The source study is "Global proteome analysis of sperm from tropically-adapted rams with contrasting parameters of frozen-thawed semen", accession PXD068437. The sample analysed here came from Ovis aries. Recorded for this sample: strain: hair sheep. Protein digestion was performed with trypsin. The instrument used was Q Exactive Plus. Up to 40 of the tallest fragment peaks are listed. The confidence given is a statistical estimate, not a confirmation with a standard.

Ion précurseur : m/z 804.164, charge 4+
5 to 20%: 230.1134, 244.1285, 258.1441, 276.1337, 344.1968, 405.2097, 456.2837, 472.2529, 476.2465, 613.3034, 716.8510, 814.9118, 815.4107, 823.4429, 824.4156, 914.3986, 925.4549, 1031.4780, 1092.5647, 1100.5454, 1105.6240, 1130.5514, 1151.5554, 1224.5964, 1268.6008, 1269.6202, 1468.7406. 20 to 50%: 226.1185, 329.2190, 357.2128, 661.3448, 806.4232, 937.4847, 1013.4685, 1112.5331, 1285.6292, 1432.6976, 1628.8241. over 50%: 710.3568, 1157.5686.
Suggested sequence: VSGLVVDTGHGVTYTVPVFQGYNLPHATER, probability 90%
Modified residues: none | Molecular formula: C145H221N39O44 | Order not fixed by the main ion series: V1-G3, V6-V16, P17-V18, T28-R30
Assignments:
b3-H2O 226.1185
y4-NH3 2+ 230.1134
b3 244.1285
internal SGL 258.1441
internal FQ 276.1337
a4 329.2190
internal PVF 344.1968
b4 357.2128
y3 405.2097
b5 456.2837
internal PVFQ 472.2529
y4 476.2465
y5 613.3034
y6 710.3568
y12 2+ 716.8510
y14 2+ 814.9118
y14 2+ isotope 815.4107
y7 823.4429
y8 937.4847
y9 1100.5454
y10 1157.5686
y11-NH3 1268.6008
y11 1285.6292
y12 1432.6976
b15-H2O 1468.7406
y14 1628.8241